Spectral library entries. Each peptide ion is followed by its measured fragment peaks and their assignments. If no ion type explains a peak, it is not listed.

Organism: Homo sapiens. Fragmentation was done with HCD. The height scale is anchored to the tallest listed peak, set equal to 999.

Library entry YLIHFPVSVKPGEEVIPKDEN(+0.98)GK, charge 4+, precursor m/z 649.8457
102.0548, Intensität 70 immonium E
110.0711, Intensität 362 immonium H
120.0805, Intensität 476 immonium F
129.1019, Intensität 999 y1-H2O
130.0860, Intensität 143 y1-NH3
136.0752, Intensität 670 immonium Y
147.1122, Intensität 229 y1
155.0808, Intensität 68 int PG
169.1328, Intensität 72 int PV-CO
185.1639, Intensität 124 int VI-CO
186.1225, Intensität 81 y2-H2O
197.1273, Intensität 104 int PV
204.1337, Intensität 362 y2
213.1590, Intensität 80 int VI
226.1537, Intensität 121 int KP
249.1587, Intensität 358 a2
251.1492, Intensität 174 int IH
257.1401, Intensität 111 int HF-CO
277.1539, Intensität 219 b2
284.1229, Intensität 148 int PGE
285.1334, Intensität 264 int HF
319.1608, Intensität 106 y3
394.6912, Intensität 229 y7++
398.2175, Intensität 143 int IHF
413.1646, Intensität 172 int PGEE
430.1910, Intensität 66 y4-H2O
448.2025, Intensität 97 y4
512.2306, Intensität 179 int PGEEV
527.2968, Intensität 123 b4
563.2272, Intensität 122 y5
585.2454, Intensität 164 int PKDEN(+0.98)
625.3199, Intensität 78 int PGEEVI
646.3698, Intensität 115 a5
674.3655, Intensität 283 b5
691.3217, Intensität 96 y6
706.8463, Intensität 167 y13++
753.4021, Intensität 63 b6-H2O
770.3650, Intensität 105 y7-H2O
788.3730, Intensität 599 y7
848.4475, Intensität 57 b15++
848.9527, Intensität 91 b15++ M+1
870.4769, Intensität 63 b7
901.4616, Intensität 97 y8
913.4860, Intensität 62 y17++
939.5068, Intensität 73 b8-H2O
962.0013, Intensität 53 y18++
962.5046, Intensität 96 y18++ M+1
1038.5768, Intensität 84 b9-H2O
1056.5939, Intensität 116 b9
1412.6788, Intensität 55 y13
Probability correct: 99%

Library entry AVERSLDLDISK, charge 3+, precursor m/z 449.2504
102.0553, Intensität 102 immonium E
112.0870, Intensität 19 immonium R-NH3
129.1023, Intensität 498 y1-H2O
130.0863, Intensität 301 y1-NH3
143.1179, Intensität 999 a2
147.1130, Intensität 468 y1
171.1128, Intensität 201 b2
183.1134, Intensität 34 int SL-H2O
201.1236, Intensität 383 int SL
216.1340, Intensität 129 y2-H2O
229.1181, Intensität 222 int VE
234.1449, Intensität 639 y2
342.2021, Intensität 106 int LDL
344.1458, Intensität 41 int DLD
347.2293, Intensität 276 y3
462.2550, Intensität 146 y4
472.2513, Intensität 34 int VERS
515.2881, Intensität 36 y9-NH3++
523.7960, Intensität 91 y9++
543.2895, Intensität 43 b5
575.3368, Intensität 134 y5
579.3090, Intensität 100 y10-H2O++
588.3155, Intensität 577 y10++
628.8441, Intensität 29 y11-H2O++
637.8517, Intensität 229 y11++
771.3961, Intensität 155 b7
Probability correct: 99%